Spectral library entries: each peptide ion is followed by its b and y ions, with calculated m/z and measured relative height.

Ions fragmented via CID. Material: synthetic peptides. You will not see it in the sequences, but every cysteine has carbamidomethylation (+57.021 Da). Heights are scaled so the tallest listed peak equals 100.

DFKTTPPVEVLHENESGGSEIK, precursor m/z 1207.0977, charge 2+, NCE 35
• 1149.5842 / 100 = y21 2+
• 1820.9025 / 91 = y17
• 910.9549 / 43 = y17 2+
• 1186.5334 / 23 = y11
• 1134.0449 / 23 = b21 2+
• 1299.6176 / 19 = y12
• 1076.0500 / 19 = y20 2+
• 1077.5029 / 15 = b20 2+
• 1012.0026 / 15 = y19 2+
• 1049.4746 / 15 = y10
• 1398.6859 / 13 = y13
• 593.2930 / 13 = b5
• 920.4319 / 12 = y9
• 1723.8497 / 12 = y16
• 1921.9502 / 10 = y18
• 1527.7285 / 10 = y14
• 961.4787 / 10 = y18 2+
• 1364.7208 / 10 = b12
• 677.3464 / 9 = y7
• 1493.7634 / 8 = b13
• 1736.8490 / 7 = b15
• 1015.5095 / 5 = b9
• 1114.5779 / 5 = b10
• 1227.6620 / 4 = b11
• 1823.8810 / 3 = b16
• 1607.8064 / 3 = b14
• 492.2453 / 3 = b4
• 912.4442 / 3 = b16 2+
• 806.3890 / 3 = y8
• 590.3144 / 3 = y6
• 886.4669 / 3 = b8
• 1012.9816 / 2 = b19 2+
• 862.4285 / 2 = y16 2+
• 1626.7970 / 2 = y15
• 1937.9240 / 2 = b18
• 1880.9025 / 1 = b17
• 533.2930 / 1 = y5
• 969.4656 / 1 = b18 2+
• 476.2715 / 1 = y4
• 391.1976 / 1 = b3
• 804.4069 / 1 = b14 2+
• 940.9549 / 1 = b17 2+
• 690.3457 / 1 = b6
• 787.3985 / 1 = b7
• 389.2395 / 1 = y3
• 614.3346 / 1 = b11 2+
• 764.3679 / 1 = y14 2+
• 747.3854 / 1 = b13 2+
• 699.8466 / 1 = y13 2+
• 650.3124 / 1 = y12 2+

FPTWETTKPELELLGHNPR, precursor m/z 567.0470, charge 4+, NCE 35
• 665.8375 / 100 = b11 2+
• 272.1717 / 66 = y2
• 501.9474 / 62 = y13 3+
• 496.2478 / 37 = b8 2+
• 425.5666 / 26 = y11 3+
• 580.2950 / 22 = y5
• 578.6442 / 21 = y15 3+
• 661.2980 / 21 = b5
• 524.7985 / 21 = y9 2+
• 245.1284 / 20 = b2
• 523.2736 / 20 = y4
• 532.2554 / 13 = b4
• 544.7742 / 13 = b9 2+
• 403.7352 / 13 = y7 2+
• 867.4626 / 11 = y15 2+
• 730.3588 / 9 = b12 2+
• 640.6707 / 8 = y16 3+
• 468.2565 / 8 = y8 2+
• 468.2649 / 8 = y12 3+
• 262.1404 / 8 = y4 2+
• 290.6512 / 7 = y5 2+
• 386.2146 / 7 = y3
• 665.3388 / 7 = b17 3+
• 347.1932 / 7 = y6 2+
• 346.1761 / 6 = b3
• 175.0960 / 5 = y4 3+
• 175.1190 / 5 = y1
• 786.9009 / 5 = b13 2+
• 806.4631 / 5 = y7
• 697.6897 / 4 = b18 3+
• 935.5057 / 4 = y8
• 1048.5898 / 3 = y9
• 589.3198 / 3 = y10 2+
• 863.3934 / 3 = b7
• 350.2014 / 2 = y9 3+
• 752.4175 / 2 = y13 2+
• 960.5023 / 2 = y16 2+
• 393.2156 / 2 = y10 3+
• 871.9536 / 2 = b15 2+
• 991.4883 / 2 = b8
• 312.5068 / 1 = y8 3+
• 762.3457 / 1 = b6
• 269.4926 / 1 = y7 3+
• 802.9414 / 1 = y14 2+
• 997.5045 / 1 = b17 2+
• 194.1032 / 1 = y5 3+
• 843.4429 / 1 = b14 2+
• 1330.6677 / 1 = b11
• 1217.5837 / 1 = b10
• 1274.6852 / 1 = y11
• 1011.0262 / 1 = y17 2+

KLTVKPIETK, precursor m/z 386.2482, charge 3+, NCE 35
• 294.1736 / 100 = y5 2+
• 514.8212 / 89 = y9 2+
• 248.1605 / 62 = y2
• 587.3399 / 54 = y5
• 458.2791 / 46 = y8 2+
• 442.3024 / 21 = b4
• 570.3973 / 16 = b5
• 505.8159 / 14 = b9 2+
• 407.7553 / 10 = y7 2+
• 490.2871 / 7 = y4
• 377.2031 / 5 = y3
• 358.2211 / 5 = y6 2+
• 715.4349 / 4 = y6
• 242.1863 / 4 = b2
• 147.1128 / 3 = y1
• 285.7023 / 3 = b5 2+
• 343.2340 / 2 = b3
• 334.2287 / 2 = b6 2+
• 814.5033 / 2 = y7
• 390.7707 / 1 = b7 2+
• 780.5342 / 1 = b7
• 915.5510 / 1 = y8
• 667.4501 / 1 = b6
• 245.6472 / 1 = y4 2+
• 909.5768 / 1 = b8
• 172.1206 / 1 = b3 2+
• 221.6548 / 1 = b4 2+
• 124.5839 / 1 = y2 2+
• 189.1052 / 1 = y3 2+

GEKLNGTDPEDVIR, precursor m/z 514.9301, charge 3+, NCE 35
• 364.7005 / 100 = y6 2+
• 408.1983 / 30 = b8 2+
• 815.3893 / 27 = b8
• 728.3937 / 26 = y6
• 502.2984 / 21 = y4
• 300.1610 / 18 = b6 2+
• 187.0713 / 16 = b2
• 422.2140 / 16 = y7 2+
• 678.8595 / 13 = y12 2+
• 456.7247 / 11 = b9 2+
• 501.2485 / 9 = y9 2+
• 175.1190 / 9 = y1
• 631.3409 / 7 = y5
• 700.3624 / 7 = b7
• 843.4207 / 6 = y7
• 558.2700 / 6 = y10 2+
• 387.2714 / 6 = y3
• 628.2937 / 5 = b12 2+
• 428.2504 / 5 = b4
• 288.2030 / 4 = y2
• 684.8357 / 4 = b13 2+
• 614.8120 / 4 = y11 2+
• 542.2933 / 4 = b5
• 599.3148 / 3 = b6
• 350.6848 / 3 = b7 2+
• 743.3808 / 2 = y13 2+
• 315.1663 / 2 = b3
• 578.7595 / 1 = b11 2+
• 316.1741 / 1 = y5 2+
• 158.0868 / 1 = b3 2+
• 521.2460 / 1 = b10 2+
• 944.4683 / 1 = y8
• 1041.4847 / 1 = b10
• 194.1394 / 1 = y3 2+

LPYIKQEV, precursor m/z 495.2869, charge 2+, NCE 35
• 438.7449 / 100 = y7 2+
• 779.4298 / 24 = y6
• 436.7475 / 10 = b7 2+
• 616.3665 / 10 = y5
• 390.2185 / 9 = y6 2+
• 503.2824 / 8 = y4
• 876.4825 / 7 = y7
• 211.1441 / 6 = b2
• 374.2074 / 6 = b3
• 487.2915 / 3 = b4
• 872.4876 / 3 = b7
• 743.4450 / 3 = b6
• 375.1874 / 2 = y3
• 615.3865 / 2 = b5
• 247.1288 / 1 = y2
• 372.2262 / 1 = b6 2+
• 308.1969 / 1 = b5 2+
• 308.6869 / 1 = y5 2+
• 252.1448 / 1 = y4 2+

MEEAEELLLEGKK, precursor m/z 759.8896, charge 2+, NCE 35
• 1058.5074 / 100 = b9
• 1058.6093 / 100 = y9
• 629.8481 / 92 = y11 2+
• 929.5666 / 89 = y8
• 1129.6464 / 80 = y10
• 687.4399 / 77 = y6
• 800.5240 / 67 = y7
• 574.3559 / 66 = y5
• 1258.6890 / 60 = y11
• 461.1701 / 48 = b4
• 461.2718 / 48 = y4
• 694.3694 / 45 = y12 2+
• 945.4234 / 31 = b8
• 390.1329 / 28 = b3
• 261.0904 / 26 = b2
• 332.2292 / 24 = y3
• 832.3393 / 23 = b7
• 719.2552 / 16 = b6
• 1187.5500 / 15 = b10
• 590.2126 / 13 = b5
• 565.3268 / 10 = y10 2+
• 1387.7314 / 9 = y12
• 529.8082 / 6 = y9 2+
• 1372.6665 / 6 = b12
• 1244.5715 / 5 = b11
• 344.2236 / 3 = y6 2+
• 275.2078 / 3 = y2
• 465.2870 / 2 = y8 2+

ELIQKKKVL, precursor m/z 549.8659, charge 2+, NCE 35
• 484.2766 / 100 = b4
• 484.3186 / 100 = b8 2+
• 428.8026 / 38 = y7 2+
• 485.3446 / 27 = y8 2+
• 434.7844 / 26 = b7 2+
• 615.4552 / 15 = y5
• 743.5138 / 15 = y6
• 487.3603 / 13 = y4
• 243.1339 / 13 = b2
• 868.5615 / 12 = b7
• 359.2653 / 11 = y3
• 740.4665 / 11 = b6
• 856.5978 / 10 = y7
• 231.1703 / 10 = y2
• 612.3715 / 7 = b5
• 356.2180 / 5 = b3
• 372.2605 / 4 = y6 2+
• 306.6894 / 1 = b5 2+
• 244.1838 / 1 = y4 2+
• 967.6299 / 1 = b8
• 969.6819 / 1 = y8
• 308.2312 / 1 = y5 2+

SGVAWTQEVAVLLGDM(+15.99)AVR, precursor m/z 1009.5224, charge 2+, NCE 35
• 890.4764 / 100 = y8
• 664.3083 / 91 = y6
• 777.3923 / 62 = y7
• 1128.5684 / 52 = b11
• 1060.5819 / 48 = y10
• 1354.7366 / 45 = b13
• 989.5448 / 40 = y9
• 1241.6525 / 38 = b12
• 1159.6504 / 28 = y11
• 958.4629 / 25 = b9
• 1029.5000 / 18 = b10
• 1517.7992 / 14 = y14
• 859.3945 / 13 = b8
• 607.2868 / 13 = y5
• 1416.7516 / 13 = y13
• 1411.7579 / 13 = b14
• 1288.6930 / 12 = y12
• 852.4429 / 12 = y15 2+
• 492.2599 / 11 = y4
• 602.2933 / 7 = b6
• 501.2456 / 7 = b5
• 1843.9259 / 7 = b18
• 1526.7849 / 7 = b15
• 730.3519 / 5 = b7
• 937.4957 / 5 = y17 2+
• 759.4033 / 4 = y14 2+
• 1703.8785 / 3 = y15
• 644.8501 / 3 = y12 2+
• 345.2245 / 2 = y3
• 580.3288 / 2 = y11 2+
• 1673.8203 / 2 = b16
• 1744.8574 / 2 = b17
• 315.1663 / 2 = b4
• 1774.9156 / 1 = y16
• 495.2761 / 1 = y9 2+

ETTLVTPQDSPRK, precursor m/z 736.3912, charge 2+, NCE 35
• 928.4847 / 100 = y8
• 827.4370 / 78 = y7
• 487.2987 / 53 = y4
• 1027.5531 / 30 = y9
• 621.3461 / 16 = y11 2+
• 985.4836 / 16 = b9
• 544.2977 / 12 = b5
• 645.3454 / 11 = b6
• 445.2293 / 9 = b4
• 671.8699 / 9 = y12 2+
• 570.8222 / 8 = y10 2+
• 400.2667 / 6 = y3
• 663.3384 / 6 = b12 2+
• 464.7460 / 6 = y8 2+
• 332.1452 / 5 = b3
• 514.2802 / 5 = y9 2+
• 1140.6372 / 4 = y10
• 730.3842 / 4 = y6
• 414.2221 / 3 = y7 2+
• 602.3256 / 3 = y5
• 1241.6848 / 2 = y11
• 1325.6696 / 2 = b12
• 231.0975 / 2 = b2
• 365.6957 / 1 = y6 2+
• 303.2139 / 1 = y2
• 1072.5157 / 1 = b10
• 870.4567 / 1 = b8
• 1169.5685 / 1 = b11
• 742.3981 / 1 = b7

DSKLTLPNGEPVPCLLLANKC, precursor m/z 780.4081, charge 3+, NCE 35
• 545.2930 / 100 = b5
• 841.4236 / 87 = y15 2+
• 658.3770 / 73 = b6
• 544.7832 / 72 = y9 2+
• 1088.5591 / 64 = y9
• 642.8438 / 62 = y11 2+
• 1251.6580 / 40 = b12
• 924.5004 / 38 = b17 2+
• 755.4298 / 36 = b7
• 1055.5367 / 35 = b10
• 718.3916 / 34 = y6
• 1081.0879 / 34 = b20 2+
• 626.3326 / 34 = b12 2+
• 867.9584 / 34 = b16 2+
• 735.8758 / 33 = y13 2+
• 960.0190 / 32 = b18 2+
• 605.3076 / 32 = y5
• 991.5063 / 32 = y8
• 492.2235 / 28 = y4
• 897.9657 / 26 = y16 2+
• 707.3651 / 26 = y12 2+
• 869.4727 / 22 = b8
• 594.3174 / 21 = y10 2+
• 948.4895 / 21 = y17 2+
• 926.4942 / 20 = b9
• 811.4163 / 16 = b15 2+
• 1017.0404 / 15 = b19 2+
• 421.1864 / 14 = y3
• 1284.6803 / 14 = y11
• 831.4757 / 11 = y7
• 528.2720 / 9 = b10 2+
• 307.1435 / 7 = y2
• 1005.0316 / 7 = y18 2+
• 1112.5951 / 7 = y20 2+
• 496.2568 / 5 = y8 2+
• 444.2453 / 5 = b4
• 1187.6276 / 4 = y10
• 435.2400 / 3 = b8 2+
• 463.7507 / 3 = b9 2+
• 416.2415 / 3 = y7 2+
• 331.1612 / 3 = b3
• 1152.5895 / 2 = b11
• 273.1501 / 1 = b5 2+
• 378.2185 / 1 = b7 2+
• 1621.8254 / 1 = b15
• 1413.7229 / 1 = y12
• 303.1574 / 1 = y5 2+
• 1734.9094 / 1 = b16
• 1847.9935 / 1 = b17
• 1348.7107 / 1 = b13

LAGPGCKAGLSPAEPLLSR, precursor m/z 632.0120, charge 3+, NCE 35
• 441.7558 / 100 = y8 2+
• 585.3719 / 48 = y5
• 882.5043 / 44 = y8
• 855.4538 / 36 = y17 2+
• 1012.5244 / 34 = b11
• 485.2718 / 29 = y9 2+
• 655.3321 / 17 = b14 2+
• 826.9431 / 14 = y16 2+
• 925.4924 / 14 = b10
• 714.4145 / 13 = y6
• 556.2548 / 12 = b6
• 785.4516 / 10 = y7
• 506.7658 / 9 = b11 2+
• 590.8108 / 8 = b13 2+
• 890.9724 / 7 = y18 2+
• 293.1896 / 6 = y5 2+
• 969.5364 / 6 = y9
• 816.9425 / 4 = b17 2+
• 463.2498 / 3 = b10 2+
• 684.3497 / 3 = b7
• 778.4167 / 3 = y15 2+
• 262.1510 / 3 = y2
• 555.2922 / 3 = b12 2+
• 488.3191 / 3 = y4
• 812.4083 / 3 = b9
• 375.2350 / 2 = y3
• 242.1499 / 2 = b3
• 755.3868 / 2 = b8
• 669.8906 / 2 = y13 2+
• 357.7109 / 2 = y6 2+
• 749.9059 / 1 = y14 2+
• 1309.6569 / 1 = b14
• 703.8585 / 1 = b15 2+
• 185.1284 / 1 = b2
• 396.2242 / 1 = b5
• 393.2294 / 1 = y7 2+
• 378.1971 / 1 = b8 2+
• 760.4005 / 1 = b16 2+
• 1180.6143 / 1 = b13
• 244.6632 / 1 = y4 2+
• 339.2027 / 1 = b4
• 1139.6418 / 1 = y11
• 1082.6205 / 1 = y10
• 1109.5771 / 1 = b12